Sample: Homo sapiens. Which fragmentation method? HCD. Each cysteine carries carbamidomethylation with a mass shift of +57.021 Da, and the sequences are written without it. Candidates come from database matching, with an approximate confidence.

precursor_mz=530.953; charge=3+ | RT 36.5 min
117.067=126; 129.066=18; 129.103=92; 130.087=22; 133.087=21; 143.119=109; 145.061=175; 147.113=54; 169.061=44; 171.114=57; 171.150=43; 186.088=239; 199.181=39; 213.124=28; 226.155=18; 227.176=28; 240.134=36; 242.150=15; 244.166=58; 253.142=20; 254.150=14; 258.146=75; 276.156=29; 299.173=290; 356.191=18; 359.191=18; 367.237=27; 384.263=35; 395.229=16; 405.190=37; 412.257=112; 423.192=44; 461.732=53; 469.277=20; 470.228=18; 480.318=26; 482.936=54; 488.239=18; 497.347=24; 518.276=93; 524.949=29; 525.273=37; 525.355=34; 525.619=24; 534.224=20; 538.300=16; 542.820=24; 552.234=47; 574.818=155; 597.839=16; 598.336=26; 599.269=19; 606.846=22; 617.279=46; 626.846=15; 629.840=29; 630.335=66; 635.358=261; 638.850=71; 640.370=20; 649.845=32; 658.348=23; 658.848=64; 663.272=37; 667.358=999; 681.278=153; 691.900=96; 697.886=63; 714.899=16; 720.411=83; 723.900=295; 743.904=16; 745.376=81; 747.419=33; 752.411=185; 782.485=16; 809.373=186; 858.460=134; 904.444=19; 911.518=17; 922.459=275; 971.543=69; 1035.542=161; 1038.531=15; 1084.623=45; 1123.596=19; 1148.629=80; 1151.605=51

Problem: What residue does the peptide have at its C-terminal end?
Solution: It is lysine (K).

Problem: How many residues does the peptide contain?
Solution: 14 amino acid residues.

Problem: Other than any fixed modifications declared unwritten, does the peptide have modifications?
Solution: Yep: oxidation on M12.

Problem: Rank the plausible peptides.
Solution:
  SGLGQLILKEEM[Oxidation]EK: 99%

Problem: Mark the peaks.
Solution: 117.067 a2+, 129.103 y1-H2O+, 130.087 y1-NH3+, 143.119 internal GL-CO, 145.061 b2+, 147.113 y1+, 171.114 internal GL, 186.088 internal GQ, 199.181 internal LI-CO, 227.176 internal LI, 240.134 b3-H2O+, 242.150 internal QL, 258.146 b3+, 276.156 y2+, 299.173 internal LGQ, 356.191 internal GLGQ, 359.191 y3-CH4SO+, 405.190 y6++, 412.257 internal LGQL, 423.192 y3+, 461.732 y7++, 482.936 y12+++, 488.239 y4-CH4SO+, 518.276 y8++, 524.949 p-H2O+++, 525.273 p-NH3+++, 534.224 y4-H2O+, 538.300 b6-H2O+, 542.820 y9-CH4SO++, 552.234 y4+, 574.818 y9++, 606.846 y10-CH4SO++, 617.279 y5-CH4SO+, 629.840 y10-H2O++, 630.335 y10-NH3++, 635.358 y11-CH4SO++, 638.850 y10++, 649.845 b12-NH3++, 658.348 b12++, 658.848 y11-NH3++, 663.272 y5-H2O+, 667.358 y11++, 681.278 y5+, 691.900 y12-CH4SO++, 714.899 y12-H2O++, 720.411 y13-CH4SO++, 723.900 y12++, 743.904 y13-NH3++, 745.376 y6-CH4SO+, 752.411 y13++, 782.485 b8+, 809.373 y6+, 858.460 y7-CH4SO+, 904.444 y7-H2O+, 922.459 y7+, 971.543 y8-CH4SO+, 1035.542 y8+, 1084.623 y9-CH4SO+, 1148.629 y9+